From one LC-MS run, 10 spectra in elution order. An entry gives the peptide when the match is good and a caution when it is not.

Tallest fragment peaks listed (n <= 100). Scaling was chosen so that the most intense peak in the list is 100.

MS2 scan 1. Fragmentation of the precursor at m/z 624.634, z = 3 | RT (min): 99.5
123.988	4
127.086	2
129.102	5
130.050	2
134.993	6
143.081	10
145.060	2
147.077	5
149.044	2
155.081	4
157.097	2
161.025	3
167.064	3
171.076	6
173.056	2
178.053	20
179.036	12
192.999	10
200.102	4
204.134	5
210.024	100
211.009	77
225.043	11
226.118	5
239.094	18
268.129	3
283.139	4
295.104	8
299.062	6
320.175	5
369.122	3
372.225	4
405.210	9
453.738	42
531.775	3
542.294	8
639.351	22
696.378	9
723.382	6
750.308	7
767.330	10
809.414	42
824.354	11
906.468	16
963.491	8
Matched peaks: 204.13 = y2 +GK, 542.29 = y6, 639.35 = y7 +P, 320.18 = y7++, 809.41 = y9 +P(ox)G, 405.21 = y9++, 906.47 = y10 +P, 453.74 = y10++, 963.49 = y11 +G, 157.10 = b2 +VG, 129.10 = a2, 268.13 = internal GPP(ox)
Assignment: VGPP(ox)GSNGNP(ox)GPP(ox)GPPGPSGK
Assignment confidence: unlikely, 35%

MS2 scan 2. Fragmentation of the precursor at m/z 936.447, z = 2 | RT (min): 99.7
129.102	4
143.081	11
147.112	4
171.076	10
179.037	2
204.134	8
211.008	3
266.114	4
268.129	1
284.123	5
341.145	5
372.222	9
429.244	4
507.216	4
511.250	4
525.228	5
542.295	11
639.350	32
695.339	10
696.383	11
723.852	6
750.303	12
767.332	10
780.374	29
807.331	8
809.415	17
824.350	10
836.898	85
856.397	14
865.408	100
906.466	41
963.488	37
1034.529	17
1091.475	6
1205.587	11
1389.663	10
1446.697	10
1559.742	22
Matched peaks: 147.11 = y1 +K, 204.13 = y2 +G, 542.30 = y6, 639.35 = y7 +P, 809.42 = y9 +P(ox)G, 906.47 = y10 +P, 963.49 = y11 +G, 511.25 = b6, 129.10 = a2, 268.13 = internal GPP(ox)
Assignment: VGPP(ox)GSNGNP(ox)GPP(ox)GPPGPSGK
Assignment confidence: unlikely, 35%

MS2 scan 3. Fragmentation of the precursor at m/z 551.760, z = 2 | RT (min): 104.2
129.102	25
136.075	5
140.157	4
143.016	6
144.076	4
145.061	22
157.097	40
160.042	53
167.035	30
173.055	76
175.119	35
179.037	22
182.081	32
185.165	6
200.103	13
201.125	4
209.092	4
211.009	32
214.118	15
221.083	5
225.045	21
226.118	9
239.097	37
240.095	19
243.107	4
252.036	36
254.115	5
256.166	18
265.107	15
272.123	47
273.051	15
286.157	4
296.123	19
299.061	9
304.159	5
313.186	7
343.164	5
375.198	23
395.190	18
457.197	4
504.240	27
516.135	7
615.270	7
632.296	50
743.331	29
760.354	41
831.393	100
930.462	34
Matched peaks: 175.12 = y1 +R, 304.16 = y2 +E, 375.20 = y3 +A, 504.24 = y4 +Q(deam), 632.30 = y5 +Q, 760.35 = y6 +Q, 831.39 = y7 +A, 272.12 = b3 +EAA, 343.16 = b4 +A, 615.27 = y5-NH3, 743.33 = y6-NH3, 254.12 = b3-H2O, 214.12 = internal AAA
Assignment: EAAAQQQ(deam)AER
Assignment confidence: confident, 98%
Explained intensity: 37%
Backbone bonds with an ion: 7 of 9
Residues the ladder does not order: E1-A3

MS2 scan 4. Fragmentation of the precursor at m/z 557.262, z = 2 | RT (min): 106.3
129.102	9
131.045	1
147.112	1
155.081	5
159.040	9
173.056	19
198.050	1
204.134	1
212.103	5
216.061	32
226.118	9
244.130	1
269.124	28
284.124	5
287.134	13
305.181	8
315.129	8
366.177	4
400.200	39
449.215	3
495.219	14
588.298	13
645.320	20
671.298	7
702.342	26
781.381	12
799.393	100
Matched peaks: 147.11 = y1 +K, 204.13 = y2 +G, 305.18 = y3 +T, 588.30 = y6 +PGE, 645.32 = y7 +G, 702.34 = y8 +G, 799.39 = y9 +P, 400.20 = y9++, 159.04 = b1 +(carb)-D, 216.06 = b2 +G, 315.13 = b3 +V, 129.10 = y1-H2O, 781.38 = y9-H2O, 198.05 = b2-H2O, 131.05 = a1, 287.13 = a3, 155.08 = internal PG, 212.10 = internal PGG, 269.12 = internal GGPG, 284.12 = internal PGE, 366.18 = internal PGGPG, 495.22 = internal PGGPGE
Assignment: (carb)-DGVPGGPGETGK
Assignment confidence: probable, 85%
Explained intensity: 90%
Backbone bonds with an ion: 9 of 11
Residues the ladder does not order: P7-E9

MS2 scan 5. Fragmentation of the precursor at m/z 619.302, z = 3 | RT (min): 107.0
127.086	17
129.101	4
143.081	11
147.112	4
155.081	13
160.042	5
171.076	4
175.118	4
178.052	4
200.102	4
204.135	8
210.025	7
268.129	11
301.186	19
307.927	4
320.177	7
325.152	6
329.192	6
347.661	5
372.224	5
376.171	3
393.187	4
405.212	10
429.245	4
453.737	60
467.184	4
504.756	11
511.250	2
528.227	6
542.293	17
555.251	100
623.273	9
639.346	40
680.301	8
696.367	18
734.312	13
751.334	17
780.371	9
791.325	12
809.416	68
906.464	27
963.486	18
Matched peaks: 147.11 = y1 +K, 204.14 = y2 +G, 542.29 = y6, 639.35 = y7 +P, 320.18 = y7++, 696.37 = y8 +G, 809.42 = y9 +P(ox), 405.21 = y9++, 906.46 = y10 +P, 453.74 = y10++, 963.49 = y11 +G, 511.25 = b6, 129.10 = a2, 127.09 = internal GP-CO, 143.08 = internal P(ox)G-CO, 155.08 = internal GP, 171.08 = internal P(ox)G, 268.13 = internal GPP(ox), 325.15 = internal GPP(ox)G
Assignment: VGPP(ox)GSNGNPGPP(ox)GPPGPSGK
Assignment confidence: unlikely, 25%
Other contenders: VGPPGSNGNP(ox)GPP(ox)GPPGPSGK [unlikely, 15%]

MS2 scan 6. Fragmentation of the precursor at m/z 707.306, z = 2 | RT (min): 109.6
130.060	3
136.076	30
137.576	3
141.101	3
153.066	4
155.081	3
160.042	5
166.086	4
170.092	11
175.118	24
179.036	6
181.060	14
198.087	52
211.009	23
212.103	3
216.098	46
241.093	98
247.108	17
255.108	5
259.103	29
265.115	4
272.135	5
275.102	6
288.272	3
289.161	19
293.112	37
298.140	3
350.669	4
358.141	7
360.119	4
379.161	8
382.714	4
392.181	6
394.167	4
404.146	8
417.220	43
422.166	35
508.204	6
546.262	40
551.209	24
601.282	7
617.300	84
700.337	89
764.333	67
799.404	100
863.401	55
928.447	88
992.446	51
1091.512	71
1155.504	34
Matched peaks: 175.12 = y1 +R, 289.16 = y2 +N, 417.22 = y3 +Q, 546.26 = y4 +E, 617.30 = y5 +A, 764.33 = y6 +M(ox), 863.40 = y7 +V, 992.45 = y8 +E, 1155.50 = y9 +Y, 259.10 = b2 +(carb)-SQ, 422.17 = b3 +Y, 551.21 = b4 +E, 272.14 = y2-NH3, 700.34 = y6-CH4SO, 799.40 = y7-CH4SO, 928.45 = y8-CH4SO, 1091.51 = y9-CH4SO, 241.09 = b2-H2O, 394.17 = a3, 247.11 = internal VM(ox), 265.12 = internal YE-CO, 275.10 = internal YE-H2O, 293.11 = internal YE, 392.18 = internal YEV, 136.08 = immonium Y
Assignment: (carb)-SQYEVM(ox)AEQNR
Assignment confidence: probable, 90%
Explained intensity: 82%
Backbone bonds with an ion: 9 of 10
Residues the ladder does not order: S1-Q2

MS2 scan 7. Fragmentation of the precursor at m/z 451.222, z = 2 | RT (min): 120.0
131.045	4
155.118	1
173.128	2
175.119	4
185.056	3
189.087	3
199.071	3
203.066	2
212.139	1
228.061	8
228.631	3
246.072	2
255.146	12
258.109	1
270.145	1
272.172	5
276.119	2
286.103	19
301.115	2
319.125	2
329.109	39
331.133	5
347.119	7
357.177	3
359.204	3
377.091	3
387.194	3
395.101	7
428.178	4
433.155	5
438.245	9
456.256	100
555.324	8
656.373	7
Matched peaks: 175.12 = y1 +R, 272.17 = y2 +P, 359.20 = y3 +S, 456.26 = y4 +P, 228.63 = y4++, 555.32 = y5 +V, 656.37 = y6 +T, 131.05 = b1 +(carb)-S, 246.07 = b2 +D, 347.12 = b3 +T, 255.15 = y2-NH3, 438.25 = y4-H2O, 228.06 = b2-H2O, 329.11 = b3-H2O, 428.18 = b4-H2O, 319.13 = a3
Assignment: (carb)-SDTVPSPR
Assignment confidence: probable, 90%
Explained intensity: 76%
Backbone bonds with an ion: 7 of 7
Residues the ladder does not order: none

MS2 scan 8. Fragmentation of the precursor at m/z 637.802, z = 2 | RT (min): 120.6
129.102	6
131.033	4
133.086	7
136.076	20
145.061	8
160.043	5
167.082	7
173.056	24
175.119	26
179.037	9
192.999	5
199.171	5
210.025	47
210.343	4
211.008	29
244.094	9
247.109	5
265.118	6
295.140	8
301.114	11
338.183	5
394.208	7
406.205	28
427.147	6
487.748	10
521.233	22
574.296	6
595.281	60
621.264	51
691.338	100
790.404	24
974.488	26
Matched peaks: 175.12 = y1 +R, 406.21 = y4 +SSG, 521.23 = y5 +D, 691.34 = y7 +AV, 790.40 = y8 +V, 974.49 = y10 +PS, 487.75 = y10++, 173.06 = b1 +(carb)-E, 244.09 = b2 +A, 301.11 = b3 +G, 145.06 = a1
Assignment: (carb)-EAGPSVAVDSSGR
Assignment confidence: probable, 90%
Explained intensity: 49%
Backbone bonds with an ion: 8 of 12
Residues the ladder does not order: P4-S5, A7-V8, S10-G12

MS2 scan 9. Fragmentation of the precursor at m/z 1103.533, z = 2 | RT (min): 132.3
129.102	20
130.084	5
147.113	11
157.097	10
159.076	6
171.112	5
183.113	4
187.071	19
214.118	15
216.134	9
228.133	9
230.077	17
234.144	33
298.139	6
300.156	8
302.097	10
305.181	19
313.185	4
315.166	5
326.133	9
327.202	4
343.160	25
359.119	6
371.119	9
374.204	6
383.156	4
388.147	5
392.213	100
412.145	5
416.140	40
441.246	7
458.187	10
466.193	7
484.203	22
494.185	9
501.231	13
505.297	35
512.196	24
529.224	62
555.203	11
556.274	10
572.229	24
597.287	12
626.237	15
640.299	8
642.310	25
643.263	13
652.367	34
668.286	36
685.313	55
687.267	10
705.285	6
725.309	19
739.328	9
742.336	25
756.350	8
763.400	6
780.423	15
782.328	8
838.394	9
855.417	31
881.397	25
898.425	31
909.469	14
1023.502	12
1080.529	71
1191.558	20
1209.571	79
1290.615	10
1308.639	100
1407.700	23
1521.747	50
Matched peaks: nothing assigned
Assignment: unknown

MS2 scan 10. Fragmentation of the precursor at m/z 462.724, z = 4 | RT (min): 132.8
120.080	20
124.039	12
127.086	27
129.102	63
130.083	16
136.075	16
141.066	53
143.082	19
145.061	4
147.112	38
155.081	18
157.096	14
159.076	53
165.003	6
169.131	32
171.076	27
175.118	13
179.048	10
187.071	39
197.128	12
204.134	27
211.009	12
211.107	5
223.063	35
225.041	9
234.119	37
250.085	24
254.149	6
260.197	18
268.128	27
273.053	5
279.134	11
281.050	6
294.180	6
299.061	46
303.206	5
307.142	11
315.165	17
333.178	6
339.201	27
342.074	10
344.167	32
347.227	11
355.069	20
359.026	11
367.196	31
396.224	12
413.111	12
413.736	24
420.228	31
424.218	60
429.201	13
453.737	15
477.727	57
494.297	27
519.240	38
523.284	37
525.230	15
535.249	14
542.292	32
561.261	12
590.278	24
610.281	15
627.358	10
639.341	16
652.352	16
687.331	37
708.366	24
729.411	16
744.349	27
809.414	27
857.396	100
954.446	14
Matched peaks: 147.11 = y1 +K, 204.13 = y2 +G, 333.18 = y3 +E, 519.24 = y5 +GE, 590.28 = y6 +A, 687.33 = y7 +P, 344.17 = y7++, 744.35 = y8 +G, 857.40 = y9 +P(ox), 429.20 = y9++, 954.45 = y10 +P, 477.73 = y10++, 187.07 = b2 +GE, 610.28 = b7, 129.10 = y1-H2O, 315.17 = y3-H2O, 561.26 = y12-H2O++, 535.25 = b6-H2O, 159.08 = a2, 254.15 = internal GPV, 268.13 = internal P(ox)GP, 367.20 = internal P(ox)GPV, 424.22 = internal P(ox)GPVG, 523.28 = internal P(ox)GPVGV, 525.23 = internal P(ox)GPAGE
Assignment: GEP(ox)GPVGVQGPP(ox)GPAGEEGK
Assignment confidence: likely, 70%
Other contenders: GEPGP(ox)VGVQGPP(ox)GPAGEEGK [unlikely, 5%]

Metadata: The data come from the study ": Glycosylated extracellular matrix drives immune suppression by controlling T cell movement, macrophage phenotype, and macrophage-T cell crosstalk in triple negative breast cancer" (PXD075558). Species: Homo sapiens. Proteolysis was carried out with trypsin. Which instrument? Q Exactive.